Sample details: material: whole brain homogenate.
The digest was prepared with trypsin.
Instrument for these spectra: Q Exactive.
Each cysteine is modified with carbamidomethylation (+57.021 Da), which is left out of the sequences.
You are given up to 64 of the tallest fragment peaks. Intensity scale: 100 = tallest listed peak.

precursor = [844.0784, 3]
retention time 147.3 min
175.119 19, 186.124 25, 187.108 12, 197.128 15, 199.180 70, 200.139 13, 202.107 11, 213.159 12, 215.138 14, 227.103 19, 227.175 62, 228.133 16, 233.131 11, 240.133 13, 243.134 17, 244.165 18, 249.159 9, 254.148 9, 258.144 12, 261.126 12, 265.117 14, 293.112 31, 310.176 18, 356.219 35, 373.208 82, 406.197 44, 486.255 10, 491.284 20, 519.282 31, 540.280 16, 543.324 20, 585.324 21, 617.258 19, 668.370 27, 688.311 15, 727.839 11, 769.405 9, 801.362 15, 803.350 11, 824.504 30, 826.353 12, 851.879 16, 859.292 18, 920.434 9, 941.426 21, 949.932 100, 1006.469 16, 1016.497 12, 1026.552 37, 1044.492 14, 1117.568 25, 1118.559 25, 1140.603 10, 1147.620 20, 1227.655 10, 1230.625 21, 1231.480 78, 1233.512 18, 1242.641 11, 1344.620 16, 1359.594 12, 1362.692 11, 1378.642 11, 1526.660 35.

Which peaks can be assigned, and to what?
373.208 = y3 +PEK, 187.108 = y3++, 688.311 = y6 +AED, 803.350 = y7 +D, 1231.480 = y11, 1359.594 = y12 +K, 801.362 = y14++ +NQ, 851.879 = y15++ +T, 949.932 = y17++ +PV, 1006.469 = y18++ +I, 227.175 = b2 +IL, 356.219 = b3 +E, 519.282 = b4 +Y, 258.144 = y2-H2O, 941.426 = y17-NH3++, 1026.552 = b9-NH3, 199.180 = a2, 491.284 = a4, 197.128 = PV internal, 215.138 = LE-CO internal, 227.103 = PE internal, 243.134 = LE internal, 265.117 = EY-CO internal, 293.112 = EY internal, 406.197 = LEY internal, 540.280 = PVTNQ internal, 668.370 = PVTNQK internal

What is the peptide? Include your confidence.
ILEYIPVTNQKPDTDDAEDPEK - 99%

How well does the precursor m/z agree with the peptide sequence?
The deviation from the calculated m/z of 844.0780 is +0.4 ppm.